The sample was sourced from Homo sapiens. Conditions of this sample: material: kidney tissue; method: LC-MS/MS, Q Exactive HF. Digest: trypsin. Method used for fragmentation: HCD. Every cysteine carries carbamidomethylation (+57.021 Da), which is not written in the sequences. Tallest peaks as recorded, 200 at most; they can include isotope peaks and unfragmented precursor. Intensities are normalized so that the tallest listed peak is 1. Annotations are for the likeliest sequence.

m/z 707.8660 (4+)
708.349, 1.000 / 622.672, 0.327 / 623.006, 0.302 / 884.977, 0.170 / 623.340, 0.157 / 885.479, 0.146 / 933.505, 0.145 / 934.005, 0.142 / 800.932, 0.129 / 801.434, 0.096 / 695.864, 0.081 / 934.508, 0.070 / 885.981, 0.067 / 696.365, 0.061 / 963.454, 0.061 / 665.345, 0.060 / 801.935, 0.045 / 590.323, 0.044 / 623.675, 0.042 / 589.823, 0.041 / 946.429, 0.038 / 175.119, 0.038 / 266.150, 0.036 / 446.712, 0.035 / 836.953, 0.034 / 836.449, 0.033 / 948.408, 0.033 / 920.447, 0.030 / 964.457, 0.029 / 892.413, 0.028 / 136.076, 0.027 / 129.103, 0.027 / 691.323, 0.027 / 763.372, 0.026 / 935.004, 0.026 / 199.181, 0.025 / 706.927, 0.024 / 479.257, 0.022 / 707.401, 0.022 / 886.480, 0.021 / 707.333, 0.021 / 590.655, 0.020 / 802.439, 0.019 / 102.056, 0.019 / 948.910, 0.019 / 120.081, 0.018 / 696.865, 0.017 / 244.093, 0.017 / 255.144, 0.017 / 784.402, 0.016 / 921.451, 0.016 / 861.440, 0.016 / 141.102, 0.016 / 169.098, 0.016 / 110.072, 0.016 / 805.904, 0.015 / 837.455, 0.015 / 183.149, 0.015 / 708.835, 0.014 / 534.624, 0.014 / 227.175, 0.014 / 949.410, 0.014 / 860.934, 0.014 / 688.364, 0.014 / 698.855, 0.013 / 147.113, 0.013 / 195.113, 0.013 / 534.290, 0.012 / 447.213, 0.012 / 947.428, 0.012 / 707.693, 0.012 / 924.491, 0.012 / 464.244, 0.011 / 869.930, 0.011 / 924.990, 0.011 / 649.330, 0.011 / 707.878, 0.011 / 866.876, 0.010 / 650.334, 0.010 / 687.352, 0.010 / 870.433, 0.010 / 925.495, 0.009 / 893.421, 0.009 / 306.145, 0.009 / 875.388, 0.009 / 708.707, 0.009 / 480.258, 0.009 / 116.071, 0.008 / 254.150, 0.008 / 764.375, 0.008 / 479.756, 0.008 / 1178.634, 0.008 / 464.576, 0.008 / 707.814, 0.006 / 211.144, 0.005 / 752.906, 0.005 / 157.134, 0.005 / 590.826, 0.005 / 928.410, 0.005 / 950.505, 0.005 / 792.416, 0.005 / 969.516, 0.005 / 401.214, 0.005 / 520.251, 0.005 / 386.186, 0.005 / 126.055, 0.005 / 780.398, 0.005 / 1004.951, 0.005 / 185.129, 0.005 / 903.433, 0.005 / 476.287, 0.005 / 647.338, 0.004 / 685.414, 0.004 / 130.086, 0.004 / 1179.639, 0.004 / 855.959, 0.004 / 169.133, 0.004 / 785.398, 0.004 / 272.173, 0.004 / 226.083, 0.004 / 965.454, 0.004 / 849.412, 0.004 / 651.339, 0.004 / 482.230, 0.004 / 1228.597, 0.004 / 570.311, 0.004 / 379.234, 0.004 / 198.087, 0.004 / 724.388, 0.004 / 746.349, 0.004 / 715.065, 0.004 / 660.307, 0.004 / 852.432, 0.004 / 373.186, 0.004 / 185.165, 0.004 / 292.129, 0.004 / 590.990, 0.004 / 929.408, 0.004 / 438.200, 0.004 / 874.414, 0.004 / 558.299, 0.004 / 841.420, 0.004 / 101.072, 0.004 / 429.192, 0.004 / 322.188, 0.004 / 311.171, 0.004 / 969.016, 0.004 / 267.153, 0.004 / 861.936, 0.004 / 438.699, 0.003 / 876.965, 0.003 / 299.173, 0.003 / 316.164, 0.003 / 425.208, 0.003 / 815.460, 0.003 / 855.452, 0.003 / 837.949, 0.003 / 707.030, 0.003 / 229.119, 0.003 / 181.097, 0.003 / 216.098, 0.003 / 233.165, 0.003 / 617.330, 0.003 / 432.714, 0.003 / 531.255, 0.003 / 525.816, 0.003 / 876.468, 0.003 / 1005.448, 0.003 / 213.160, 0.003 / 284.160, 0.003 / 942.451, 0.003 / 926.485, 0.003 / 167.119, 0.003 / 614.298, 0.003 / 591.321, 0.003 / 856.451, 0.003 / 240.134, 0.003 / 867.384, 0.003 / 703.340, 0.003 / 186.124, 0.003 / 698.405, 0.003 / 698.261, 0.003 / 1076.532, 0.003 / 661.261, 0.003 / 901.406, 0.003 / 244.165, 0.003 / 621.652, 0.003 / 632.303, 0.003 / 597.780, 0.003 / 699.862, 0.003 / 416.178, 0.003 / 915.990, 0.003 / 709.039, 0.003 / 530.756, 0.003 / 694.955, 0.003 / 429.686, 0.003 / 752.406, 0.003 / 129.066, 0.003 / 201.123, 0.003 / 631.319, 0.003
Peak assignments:
y(18)+++	622.672
y(18)+++ isotope	623.006
y(17)++	884.977
y(18)+++ 2nd isotope	623.340
y(17)++ isotope	885.479
y(18)++	933.505
y(18)++ isotope	934.005
y(15)++	800.932
y(15)++ isotope	801.434
y(13)++	695.864
y(18)++ 2nd isotope	934.508
y(17)++ 2nd isotope	885.981
y(13)++ isotope	696.365
b(8)	963.454
y(15)++ 2nd isotope	801.935
y(17)+++	590.323
y(18)+++ 3rd isotope	623.675
y(11)++	589.823
b(8)-NH3	946.429
y(1)	175.119
APP internal	266.150
b(7)++	446.712
y(16)++ isotope	836.953
y(16)++	836.449
b(8) isotope	964.457
b(7)	892.413
b(6)	763.372
y(18)++ 3rd isotope	935.004
y(17)++ 3rd isotope	886.480
y(17)+++ isotope	590.655
y(15)++ 3rd isotope	802.439
imm E	102.056
imm F	120.081
y(13)++ 2nd isotope	696.865
AP-CO internal	141.102
AP internal	169.098
imm H	110.072
y(16)++ 2nd isotope	837.455
PL-CO internal	183.149
y(15)+++ isotope	534.624
PP internal	195.113
y(15)+++	534.290
b(7)++ isotope	447.213
b(8)-NH3 isotope	947.428
y(18)-H2O++	924.491
y(13)+++	464.244
y(18)-H2O++ isotope	924.990
y(13)-NH3++	687.352
y(18)-H2O++ 2nd isotope	925.495
b(7) isotope	893.421
b(7)-NH3	875.388
b(6) isotope	764.375
y(11)	1178.634
y(13)+++ isotope	464.576
PL internal	211.144
y(15)-NH3++	792.416
y(19)++ isotope	969.516
RDFT internal	520.251
PPAPL internal	476.287
y(12)++	647.338
y(11) isotope	1179.639
b(8) 2nd isotope	965.454
b(8)++	482.230
b(11)	1228.597
PAPL internal	379.234
b(6)-NH3	746.349
b(16)-H2O++	852.432
b(6)-H2O++	373.186
y(17)+++ 2nd isotope	590.990
b(7)-NH3++	438.200
b(7)-H2O	874.414
y(19)++	969.016
APP internal isotope	267.153
b(7)-NH3++ isotope	438.699
y(17)-NH3++ isotope	876.965
b(5)-NH3++	316.164
y(16)++ 3rd isotope	837.949
b(9)++ isotope	531.255
y(17)-NH3++	876.468
PP-CO internal	167.119
y(17)+++ 3rd isotope	591.321
b(9)++	530.756
y(14)++	752.406
LS internal	201.123
b(5)-NH3	631.319
Sequence: KRDFTN[Deamidated]EAPPAPLPDASASPLSPHRR
Posterior probability: 90%
Runners-up: none
Elemental formula: C123H194N38O39
Calculated mass: 2827.4365 Da
Share of listed intensity explained: 60%
Bonds covered: 11 of 25
Source protein: Myosin phosphatase Rho-interacting protein (MPRIP, Q6WCQ1)
Location: 344-369
Taxon: Homo sapiens
Residues whose order the peaks leave open: K1-N6, A16-R25